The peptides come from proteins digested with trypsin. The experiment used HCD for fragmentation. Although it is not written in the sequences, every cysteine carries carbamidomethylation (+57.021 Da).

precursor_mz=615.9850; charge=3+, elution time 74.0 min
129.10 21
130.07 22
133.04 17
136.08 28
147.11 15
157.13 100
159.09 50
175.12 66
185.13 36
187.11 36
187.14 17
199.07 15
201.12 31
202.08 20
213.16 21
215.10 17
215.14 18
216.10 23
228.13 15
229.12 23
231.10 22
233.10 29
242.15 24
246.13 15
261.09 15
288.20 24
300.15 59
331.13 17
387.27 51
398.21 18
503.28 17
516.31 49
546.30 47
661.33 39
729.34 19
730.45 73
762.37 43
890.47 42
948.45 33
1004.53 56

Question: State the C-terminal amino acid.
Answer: Arginine, symbol R.

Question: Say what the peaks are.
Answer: {"133.04": "Imm-C(cam)", "157.13": "a2", "175.12": "y1", "185.13": "b2", "187.11": "DV-CO internal", "187.14": "IT-CO internal", "201.12": "ID-CO internal", "202.08": "NS internal", "213.16": "VI internal", "215.10": "DV internal", "215.14": "IT internal", "228.13": "IN internal", "229.12": "ID internal", "231.10": "TE internal", "288.20": "y2", "300.15": "b3", "331.13": "NSE internal", "387.27": "y3", "516.31": "y4", "729.34": "b7", "730.45": "y6", "890.47": "y7"}

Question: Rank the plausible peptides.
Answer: AIDVNSEINCITEVIR
Posterior probability: 99%
Next best: nothing close

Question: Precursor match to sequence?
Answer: The theoretical m/z is 615.9840, which gives an error of +1.6 ppm.

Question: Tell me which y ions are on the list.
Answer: y1, y2, y3, y4, y6 and y7.

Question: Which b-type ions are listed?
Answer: b2, b3 and b7.